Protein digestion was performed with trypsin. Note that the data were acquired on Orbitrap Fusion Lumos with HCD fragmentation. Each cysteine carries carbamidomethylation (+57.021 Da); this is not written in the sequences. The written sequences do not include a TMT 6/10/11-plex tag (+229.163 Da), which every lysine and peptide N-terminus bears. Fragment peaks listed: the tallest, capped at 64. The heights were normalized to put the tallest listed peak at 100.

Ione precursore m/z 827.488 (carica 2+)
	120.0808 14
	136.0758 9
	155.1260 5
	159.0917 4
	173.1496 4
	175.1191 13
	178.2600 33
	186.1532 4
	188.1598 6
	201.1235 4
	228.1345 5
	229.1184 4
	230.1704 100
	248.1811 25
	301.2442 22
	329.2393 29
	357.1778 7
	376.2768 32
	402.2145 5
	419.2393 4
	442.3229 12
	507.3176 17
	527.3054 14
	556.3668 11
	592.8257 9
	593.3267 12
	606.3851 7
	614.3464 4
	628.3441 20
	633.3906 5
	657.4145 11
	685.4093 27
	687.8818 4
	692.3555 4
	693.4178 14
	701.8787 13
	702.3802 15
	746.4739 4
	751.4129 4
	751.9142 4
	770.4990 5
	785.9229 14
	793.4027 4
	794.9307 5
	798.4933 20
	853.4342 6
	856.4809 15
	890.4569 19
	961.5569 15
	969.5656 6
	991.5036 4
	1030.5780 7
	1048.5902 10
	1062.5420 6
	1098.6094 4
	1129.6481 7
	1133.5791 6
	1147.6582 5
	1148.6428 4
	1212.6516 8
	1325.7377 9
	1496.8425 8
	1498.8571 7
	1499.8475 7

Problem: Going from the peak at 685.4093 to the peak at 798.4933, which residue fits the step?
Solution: The spacing of 113.0840 matches leucine or isoleucine (L/I), whose residue mass is 113.0841.

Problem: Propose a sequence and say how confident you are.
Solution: VLNELYSVMK
Confidence: very strong
Also possible: nothing close

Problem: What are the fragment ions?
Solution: 376.2768 y1 | 507.3176 y2 | 606.3851 y3 | 693.4178 y4 | 856.4809 y5 | 969.5656 y6 | 1098.6094 y7 | 1212.6516 y8 | 1325.7377 y9 | 329.2393 b1 | 442.3229 b2 | 556.3668 b3 | 685.4093 b4 | 798.4933 b5 | 961.5569 b6 | 1048.5902 b7 | 1147.6582 b8 | 1030.5780 b7-H2O | 1129.6481 b8-H2O | 301.2442 a1 | 657.4145 a4 | 770.4990 a5 | 357.1778 internal LNE | 136.0758 Y immonium | 230.1704 intact tag